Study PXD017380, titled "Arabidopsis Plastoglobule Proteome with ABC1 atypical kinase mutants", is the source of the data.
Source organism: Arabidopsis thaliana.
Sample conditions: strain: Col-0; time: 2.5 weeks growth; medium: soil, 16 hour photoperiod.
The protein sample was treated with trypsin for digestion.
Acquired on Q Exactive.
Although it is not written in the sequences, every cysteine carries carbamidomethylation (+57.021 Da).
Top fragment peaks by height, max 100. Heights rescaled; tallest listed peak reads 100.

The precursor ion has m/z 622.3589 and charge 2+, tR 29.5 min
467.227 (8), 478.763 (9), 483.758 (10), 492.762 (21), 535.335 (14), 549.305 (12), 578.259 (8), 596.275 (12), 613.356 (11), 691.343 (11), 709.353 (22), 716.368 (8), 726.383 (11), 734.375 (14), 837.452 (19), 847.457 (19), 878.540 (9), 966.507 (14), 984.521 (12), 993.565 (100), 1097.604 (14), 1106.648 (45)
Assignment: HIDETLKFLK
Confidence: confident, 99%
Molecular formula: C58H94N14O16; Calculated monoisotopic mass: 1242.6972 Da; Matched intensity: 80%; Cleavages seen: 8 of 9; Observed mass: 1242.703 Da
Peak labels: 878.540: y7, 993.565: y8 +D, 1106.648: y9 +I, 596.275: b5, 709.353: b6 +L, 837.452: b7 +K, 984.521: b8 +F, 492.762: b8^2, 1097.604: b9 +L, 549.305: b9^2, 578.259: b5-18, 691.343: b6-18, 966.507: b8-18, 483.758: b8-18^2, 613.356: p-18^2